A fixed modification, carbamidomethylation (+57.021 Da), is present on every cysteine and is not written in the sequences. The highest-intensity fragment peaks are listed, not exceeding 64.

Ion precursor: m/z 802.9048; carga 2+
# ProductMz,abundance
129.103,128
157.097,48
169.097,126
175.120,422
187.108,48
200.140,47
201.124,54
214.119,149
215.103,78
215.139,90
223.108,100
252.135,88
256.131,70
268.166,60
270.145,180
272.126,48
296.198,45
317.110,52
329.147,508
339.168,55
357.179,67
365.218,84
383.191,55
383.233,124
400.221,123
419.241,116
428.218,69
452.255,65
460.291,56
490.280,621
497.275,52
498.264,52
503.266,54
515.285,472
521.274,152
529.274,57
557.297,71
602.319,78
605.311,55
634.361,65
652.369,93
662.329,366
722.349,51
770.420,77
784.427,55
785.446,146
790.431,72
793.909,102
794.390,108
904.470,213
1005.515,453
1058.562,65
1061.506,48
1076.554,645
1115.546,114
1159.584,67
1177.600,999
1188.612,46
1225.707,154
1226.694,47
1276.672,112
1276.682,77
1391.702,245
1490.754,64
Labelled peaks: 175.120 y1 +R, 419.241 y3 +PF, 490.280 y4 +A, 605.311 y5 +D, 662.329 y6 +G, 790.431 y7 +K, 904.470 y8 +N, 1005.515 y9 +T, 503.266 y9++, 1076.554 y10 +A, 1177.600 y11 +T, 1276.672 y12 +V, 1391.702 y13 +D, 1490.754 y14 +V, 214.119 b3 +GGV, 329.147 b4 +D, 428.218 b5 +V, 1115.546 b12, 1159.584 y11-H2O, 400.221 a5, 793.909 prec-H2O++, 794.390 prec-NH3++, 129.103 int GV-CO, 157.097 int GV, 169.097 int AP, 187.108 int VD-CO, 201.124 int VT, 215.103 int VD, 272.126 int GVD
Suggested sequence: GGVDVTATNKGDAPFR, high, 99%
Monoisotopic mass: 1603.7954 Da
Error: -0.2 ppm
Explained intensity: 67%
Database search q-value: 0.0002
Protein match: TQXA domain-containing protein (SRIMR7_26685, A0ABY3Z6I0)
Organism: Streptomyces rimosus
Precursor neutral mass: 1603.795 Da
Order taken from the database: P14-F15

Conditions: Source organism: Streptomyces rimosus subsp. rimosus. Sample details: material: cells. The digesting enzyme was trypsin. The measurements were made on Q Exactive HF. Fragment m/z values are singly charged equivalents where a charge could be assigned, and as recorded otherwise.